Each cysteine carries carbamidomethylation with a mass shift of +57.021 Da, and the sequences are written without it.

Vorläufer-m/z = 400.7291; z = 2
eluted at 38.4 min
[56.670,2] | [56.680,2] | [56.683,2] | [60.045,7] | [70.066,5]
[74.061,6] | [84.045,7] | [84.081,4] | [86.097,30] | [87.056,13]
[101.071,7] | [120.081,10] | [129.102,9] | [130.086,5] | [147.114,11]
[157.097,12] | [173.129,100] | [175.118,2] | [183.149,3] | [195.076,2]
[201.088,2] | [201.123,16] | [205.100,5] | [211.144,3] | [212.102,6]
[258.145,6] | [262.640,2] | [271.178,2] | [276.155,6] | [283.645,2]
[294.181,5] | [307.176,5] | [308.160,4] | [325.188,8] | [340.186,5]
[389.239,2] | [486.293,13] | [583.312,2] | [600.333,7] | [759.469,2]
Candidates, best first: {"SLNPLEK": "99%"}
PTMs: none
Formula: C35H61N9O12
Precursor error: -0.4 ppm
Bonds covered: 5 of 6
From protein: Large ribosomal subunit protein mL46 (mRpL46, Q9W086)
Protein positions: 43-49
Observed mass: 799.444 Da
Matched peaks: 173.129 [a2+], 86.097 [imm(L/I)], 201.123 [b2+], 486.293 [y4+], 87.056 [imm(N)], 147.114 [y1+], 129.102 [y1-H2O+], 325.188 [internal-LNP], 60.045 [a1+], 600.333 [y5+], 84.045 [imm(E-H2O)], 258.145 [y2-H2O+], 276.155 [y2+], 212.102 [internal-NP], 130.086 [y1-NH3+], 340.186 [internal-PLE], 70.066 [imm(P)], 84.081 [imm(K-NH3)], 183.149 [internal-PL-CO], 211.144 [internal-PL], 389.239 [y3+], 583.312 [y5-NH3+]

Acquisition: Source species: Drosophila melanogaster. Experimental condition: material: flight muscle. Proteins were subjected to digestion with trypsin. Spectra were recorded on Q Exactive HF using HCD fragmentation.